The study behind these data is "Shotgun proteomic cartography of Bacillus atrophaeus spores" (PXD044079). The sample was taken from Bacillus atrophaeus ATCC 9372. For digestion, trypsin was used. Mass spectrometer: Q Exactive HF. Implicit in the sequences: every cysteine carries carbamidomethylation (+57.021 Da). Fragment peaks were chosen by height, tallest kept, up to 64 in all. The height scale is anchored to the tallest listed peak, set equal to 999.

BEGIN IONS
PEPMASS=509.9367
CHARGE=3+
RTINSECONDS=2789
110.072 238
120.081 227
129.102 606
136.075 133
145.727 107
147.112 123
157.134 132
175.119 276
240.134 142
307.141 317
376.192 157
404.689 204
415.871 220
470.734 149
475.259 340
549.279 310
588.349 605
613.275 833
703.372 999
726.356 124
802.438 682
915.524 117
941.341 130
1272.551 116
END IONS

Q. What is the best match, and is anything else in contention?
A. KM[Oxidation]AEHIVDLVSNR, 0.99

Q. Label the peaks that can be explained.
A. 175.119 [y1], 376.192 [y3], 475.259 [y4], 588.349 [y5], 703.372 [y6], 802.438 [y7], 915.524 [y8], 613.275 [b5], 307.141 [b5++], 726.356 [b6], 470.734 [b8++], 549.279 [b5-CH4SO], 110.072 [immonium H]

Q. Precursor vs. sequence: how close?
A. The calculated m/z equals 509.9364; accordingly, the error equals +0.5 ppm.

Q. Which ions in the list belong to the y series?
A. y1, y3, y4, y5, y6, y7 and y8.

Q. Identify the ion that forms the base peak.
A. m/z 703.372 = y6; the last 6 residues (DLVSNR), charge 1+.

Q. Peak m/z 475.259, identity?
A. m/z 475.259 represents y4, namely the last 4 residues (VSNR), charge 1+.